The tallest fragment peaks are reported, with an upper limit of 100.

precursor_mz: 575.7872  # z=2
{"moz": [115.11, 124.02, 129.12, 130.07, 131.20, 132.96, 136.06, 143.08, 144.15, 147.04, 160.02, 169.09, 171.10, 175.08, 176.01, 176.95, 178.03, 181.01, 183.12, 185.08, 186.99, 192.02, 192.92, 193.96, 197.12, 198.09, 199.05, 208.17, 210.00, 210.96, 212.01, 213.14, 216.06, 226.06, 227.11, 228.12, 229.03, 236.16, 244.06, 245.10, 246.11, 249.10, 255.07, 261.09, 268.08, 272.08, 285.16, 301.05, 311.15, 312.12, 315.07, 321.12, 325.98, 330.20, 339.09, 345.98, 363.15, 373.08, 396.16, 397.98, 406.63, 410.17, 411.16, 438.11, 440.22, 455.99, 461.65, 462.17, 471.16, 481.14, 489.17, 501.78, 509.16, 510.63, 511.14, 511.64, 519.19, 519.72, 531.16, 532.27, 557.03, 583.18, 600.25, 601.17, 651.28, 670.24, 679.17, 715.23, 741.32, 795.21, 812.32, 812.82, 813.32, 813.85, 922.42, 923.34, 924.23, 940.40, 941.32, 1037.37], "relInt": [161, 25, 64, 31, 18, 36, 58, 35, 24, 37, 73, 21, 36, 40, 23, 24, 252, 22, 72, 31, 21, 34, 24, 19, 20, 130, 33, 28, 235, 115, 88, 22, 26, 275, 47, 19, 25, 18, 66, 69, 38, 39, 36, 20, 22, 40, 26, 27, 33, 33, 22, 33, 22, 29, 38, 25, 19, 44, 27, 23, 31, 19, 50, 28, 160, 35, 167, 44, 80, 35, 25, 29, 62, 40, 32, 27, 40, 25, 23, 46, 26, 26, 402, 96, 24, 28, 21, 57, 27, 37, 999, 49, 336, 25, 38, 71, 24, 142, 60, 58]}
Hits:
1. LPQPDC[Carbamidomethyl]PAPR - 99%
Mods: carbamidomethylation on C6
Explained intensity: 41%
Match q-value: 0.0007
Neutral mass: 1149.560 Da
Cleavage: one end was not made by the enzyme
Annotation:
- y(1), 175.08
- a(2), 183.12
- y(2)-NH3, 255.07
- y(2), 272.08
- a(3), 311.15
- b(3)-H2O, 321.12
- b(3), 339.09
- y(4), 440.22
- y(8)-H2O^2, 461.65
- y(8)^2, 471.16
- y(5)-NH3, 583.18
- y(5), 600.25
- y(5) 13C, 601.17
- y(6), 715.23
- y(7), 812.32
- y(8)-H2O, 922.42
- y(8)-NH3, 923.34
- y(8)-NH3 13C, 924.23
- y(8), 940.40
- y(8) 13C, 941.32
- y(9), 1037.37

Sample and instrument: The digesting enzyme was trypsin. Fragmentation was done with HCD. Fragment masses are of low resolution, good to about 0.5 m/z.